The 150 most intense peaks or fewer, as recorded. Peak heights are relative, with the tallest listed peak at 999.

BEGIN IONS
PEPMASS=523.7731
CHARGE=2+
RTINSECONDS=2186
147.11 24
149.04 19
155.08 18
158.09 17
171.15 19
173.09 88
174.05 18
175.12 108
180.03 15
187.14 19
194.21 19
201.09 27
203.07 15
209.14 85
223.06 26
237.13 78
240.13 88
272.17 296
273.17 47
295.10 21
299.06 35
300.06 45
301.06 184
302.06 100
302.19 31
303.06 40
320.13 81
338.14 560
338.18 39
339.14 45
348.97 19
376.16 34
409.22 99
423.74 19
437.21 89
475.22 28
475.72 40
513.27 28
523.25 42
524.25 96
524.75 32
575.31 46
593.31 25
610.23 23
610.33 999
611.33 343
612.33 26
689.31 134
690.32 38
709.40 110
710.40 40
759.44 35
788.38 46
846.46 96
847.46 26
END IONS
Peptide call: AEHVPSGPPR
Probability correct: 0.99
Lower-ranked matches: none
PTMs: none
Elemental formula: C45H71N15O14
Explained intensity: 70%
Bonds covered: 6 of 9
Measured neutral mass: 1045.532 Da
Order not fixed by the main ion series: A1-E2, S6-P8
Explained peaks: 175.12 y1, 272.17 y2, 513.27 y5, 610.33 y6, 709.40 y7, 846.46 y8, 423.74 y8++, 201.09 b2, 338.14 b3, 437.21 b4, 158.09 y1-NH3, 409.22 y4-NH3, 593.31 y6-NH3, 320.13 b3-H2O, 173.09 a2, 155.08 GP internal, 209.14 HV-CO internal, 237.13 HV internal, 273.17 y2 isotope, 611.33 y6 isotope, 710.40 y7 isotope, 847.46 y8 isotope

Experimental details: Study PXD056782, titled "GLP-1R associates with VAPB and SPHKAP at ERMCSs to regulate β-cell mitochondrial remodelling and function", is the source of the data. The sample comes from Rattus norvegicus. Recorded for this sample: material: beta cell line (insulinoma cells); extract: anti-FLAG co-immunoprecipitate, on-bead tryptic digest. For digestion, trypsin was used. The spectra come from Q Exactive, and fragmentation was by HCD.